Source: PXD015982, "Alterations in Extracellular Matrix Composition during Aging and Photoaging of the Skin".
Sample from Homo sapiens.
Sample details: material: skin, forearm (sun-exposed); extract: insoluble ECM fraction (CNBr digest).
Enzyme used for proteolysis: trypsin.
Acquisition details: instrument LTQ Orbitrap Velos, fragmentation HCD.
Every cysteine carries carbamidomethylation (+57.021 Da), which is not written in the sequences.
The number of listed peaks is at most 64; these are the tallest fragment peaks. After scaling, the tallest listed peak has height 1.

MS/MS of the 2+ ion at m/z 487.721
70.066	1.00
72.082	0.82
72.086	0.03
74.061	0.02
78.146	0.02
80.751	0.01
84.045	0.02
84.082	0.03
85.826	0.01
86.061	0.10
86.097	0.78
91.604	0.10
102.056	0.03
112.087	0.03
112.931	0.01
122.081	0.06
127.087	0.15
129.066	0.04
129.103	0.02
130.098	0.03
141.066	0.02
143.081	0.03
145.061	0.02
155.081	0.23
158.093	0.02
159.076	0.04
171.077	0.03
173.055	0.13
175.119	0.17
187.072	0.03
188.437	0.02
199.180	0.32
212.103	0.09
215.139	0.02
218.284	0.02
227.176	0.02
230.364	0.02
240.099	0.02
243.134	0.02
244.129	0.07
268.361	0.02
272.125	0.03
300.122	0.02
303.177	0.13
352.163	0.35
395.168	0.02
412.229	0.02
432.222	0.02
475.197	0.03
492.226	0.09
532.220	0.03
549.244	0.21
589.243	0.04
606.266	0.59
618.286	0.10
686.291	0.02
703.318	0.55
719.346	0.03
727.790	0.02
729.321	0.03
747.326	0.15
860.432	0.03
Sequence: DGVPGGPGM[Dioxidation]R
P(correct): 85%
Next best: something else 15%
Monoisotopic mass: 973.4287 Da | Intensity explained: 66% | Protein's organism: Homo sapiens | Residues whose order the peaks leave open: D1-G2, G8-M9
Peak labels:
y_1 175.119
y_3 395.168
y_4 492.226
y_5 549.244
y_6 606.266
y_7 703.318
y_7++ 352.163
b_2 173.055
b_3 272.125
y_1-NH3 158.093
y_4-NH3 475.197
y_5-NH3 532.220
y_6-NH3 589.243
y_7-NH3 686.291
a_2 145.061
a_3 244.129
internal PG-CO 127.087
internal PG 155.081
internal PGG 212.103
imm(P) 70.066
imm(V) 72.082
imm(R-NH3) 112.087